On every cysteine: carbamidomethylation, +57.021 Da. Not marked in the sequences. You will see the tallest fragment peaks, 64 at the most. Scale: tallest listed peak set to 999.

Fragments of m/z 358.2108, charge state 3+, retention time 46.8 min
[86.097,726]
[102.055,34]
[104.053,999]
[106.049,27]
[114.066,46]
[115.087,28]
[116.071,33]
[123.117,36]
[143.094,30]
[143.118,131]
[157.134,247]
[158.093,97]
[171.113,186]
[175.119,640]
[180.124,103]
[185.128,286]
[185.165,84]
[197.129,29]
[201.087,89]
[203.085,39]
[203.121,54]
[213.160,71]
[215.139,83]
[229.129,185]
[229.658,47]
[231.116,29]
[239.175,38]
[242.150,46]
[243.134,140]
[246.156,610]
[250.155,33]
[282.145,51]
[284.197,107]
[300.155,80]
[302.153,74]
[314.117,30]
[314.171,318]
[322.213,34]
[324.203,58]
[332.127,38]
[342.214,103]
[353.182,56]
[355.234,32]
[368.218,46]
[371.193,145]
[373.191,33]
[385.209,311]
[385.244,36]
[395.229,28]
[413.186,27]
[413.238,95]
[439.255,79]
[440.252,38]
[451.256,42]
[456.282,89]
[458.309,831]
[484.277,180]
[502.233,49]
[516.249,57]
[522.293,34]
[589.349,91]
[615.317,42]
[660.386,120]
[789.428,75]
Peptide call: VALEAMVLAR [firm]
PTMs: none | Formula: C47H85N13O13S | Monoisotopic mass: 1071.6111 Da | Intensity explained: 86% | Backbone bonds with an ion: 8 of 9 | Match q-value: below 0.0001 | Order not shown by the fragments: V1-A2
Fragment annotation:
- y1, 175.119
- y2, 246.156
- y3 2+, 180.124
- y4, 458.309
- y4 2+, 229.658
- y5, 589.349
- y6, 660.386
- y7, 789.428
- b2, 171.113
- b3, 284.197
- b4, 413.238
- b5, 484.277
- b6, 615.317
- y1-NH3, 158.093
- y2-NH3, 229.129
- y3-NH3, 342.214
- b4-H2O, 395.229
- a2, 143.118
- a4, 385.244
- a5, 456.282
- int(AL-CO), 157.134
- int(AL), 185.128
- int(VL-CO), 185.165
- int(EA), 201.087
- int(AM), 203.085
- int(MV-CO), 203.121
- int(VL), 213.160
- int(LE-CO), 215.139
- int(MV), 231.116
- int(LE), 243.134
- int(AMV), 302.153
- int(EAM-H2O), 314.117
- int(ALE), 314.171
- int(EAM), 332.127
- int(ALEA), 385.209
- imm(L/I), 86.097
- imm(E), 102.055
- imm(M), 104.053

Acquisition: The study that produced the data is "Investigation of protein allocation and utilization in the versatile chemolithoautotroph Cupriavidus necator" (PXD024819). The material is from Cupriavidus necator H16. Recorded for this sample: strain: H16 (DSM 428); genome: GCA_000009285.2; material: whole cells; setting: chemostat steady state; medium: minimal medium, ammonium limitation (fructose carbon source); dilution rate: 0.20 per hour. Protein cleavage by trypsin. Instrument: Q Exactive HF (fragmentation by HCD).